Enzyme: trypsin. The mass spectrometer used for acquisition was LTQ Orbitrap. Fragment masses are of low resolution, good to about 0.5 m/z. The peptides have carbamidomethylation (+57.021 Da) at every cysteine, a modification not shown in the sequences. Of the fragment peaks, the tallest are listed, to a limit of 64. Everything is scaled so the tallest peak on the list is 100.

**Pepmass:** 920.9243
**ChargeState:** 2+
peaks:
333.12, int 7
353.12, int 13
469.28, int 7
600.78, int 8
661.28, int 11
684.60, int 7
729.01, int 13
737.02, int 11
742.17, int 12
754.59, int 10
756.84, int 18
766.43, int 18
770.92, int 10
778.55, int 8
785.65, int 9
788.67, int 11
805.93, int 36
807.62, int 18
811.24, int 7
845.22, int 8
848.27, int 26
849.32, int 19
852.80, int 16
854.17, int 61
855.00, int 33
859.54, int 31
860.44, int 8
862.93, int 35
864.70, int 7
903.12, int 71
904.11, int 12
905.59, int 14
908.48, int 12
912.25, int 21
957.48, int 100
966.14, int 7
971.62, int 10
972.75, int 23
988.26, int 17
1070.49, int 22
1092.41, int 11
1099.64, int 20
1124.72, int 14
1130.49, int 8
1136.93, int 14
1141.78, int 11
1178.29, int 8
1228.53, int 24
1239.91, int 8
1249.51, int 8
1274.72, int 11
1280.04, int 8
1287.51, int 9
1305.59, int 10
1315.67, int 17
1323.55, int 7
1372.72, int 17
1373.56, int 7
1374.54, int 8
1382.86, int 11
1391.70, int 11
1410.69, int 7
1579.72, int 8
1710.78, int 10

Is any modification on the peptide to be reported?
Yes, it is modified: phosphorylation on S15.

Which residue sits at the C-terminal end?
It is lysine (K).

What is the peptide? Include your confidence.
VLGQAGSSALSQNQS[+79.9663]GEK 0.98

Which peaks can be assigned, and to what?
333.12 [y3], 469.28 [b5], 805.93 [y16-H2O++], 859.54 [y8-H3PO4], 860.44 [y8-H3PO4 13C], 912.25 [prec-H2O++], 957.48 [y8], 971.62 [b11], 1070.49 [y9], 1099.64 [b12], 1130.49 [y11-H3PO4], 1228.53 [y11], 1274.72 [y13-H3PO4], 1315.67 [y12], 1372.72 [y13], 1373.56 [y13 13C], 1410.69 [b15-H3PO4]